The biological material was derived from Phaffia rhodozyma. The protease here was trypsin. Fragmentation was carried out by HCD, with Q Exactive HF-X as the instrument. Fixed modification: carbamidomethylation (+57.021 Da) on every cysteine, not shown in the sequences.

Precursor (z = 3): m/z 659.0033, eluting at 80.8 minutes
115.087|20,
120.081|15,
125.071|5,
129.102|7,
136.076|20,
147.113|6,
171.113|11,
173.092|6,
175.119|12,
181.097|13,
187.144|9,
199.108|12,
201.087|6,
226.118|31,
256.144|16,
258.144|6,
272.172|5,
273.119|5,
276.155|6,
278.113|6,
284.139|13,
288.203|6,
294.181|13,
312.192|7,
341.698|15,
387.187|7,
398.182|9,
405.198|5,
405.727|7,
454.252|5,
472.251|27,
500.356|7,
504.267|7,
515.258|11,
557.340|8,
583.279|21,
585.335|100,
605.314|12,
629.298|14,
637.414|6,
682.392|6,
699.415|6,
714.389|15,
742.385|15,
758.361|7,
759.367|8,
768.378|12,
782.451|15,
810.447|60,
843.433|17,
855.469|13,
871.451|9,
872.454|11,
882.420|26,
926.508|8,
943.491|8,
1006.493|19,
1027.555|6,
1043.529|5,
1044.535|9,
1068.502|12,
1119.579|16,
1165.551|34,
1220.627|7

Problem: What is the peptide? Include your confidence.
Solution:
1. SRVELPQPWNYTVEEK (0.99)

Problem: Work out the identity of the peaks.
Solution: y1-H2O (129.10); Imm-Y (136.08); y1 (147.11); int. PQ (226.12); int. PW-CO (256.14); y2-H2O (258.14); y2 (276.16); int. NY (278.11); int. PW (284.14); b6++ (341.70); y3-H2O (387.19); int. PWN (398.18); y3 (405.20); b7++ (405.73); b8++ (454.25); b4 (472.25); y4 (504.27); a5 (557.34); y9++ (583.28); b5 (585.34); y5 (605.31); b6 (682.39); y6 (768.38); a7 (782.45); b7 (810.45); y7 (882.42); y8 (1068.50); y9 (1165.55)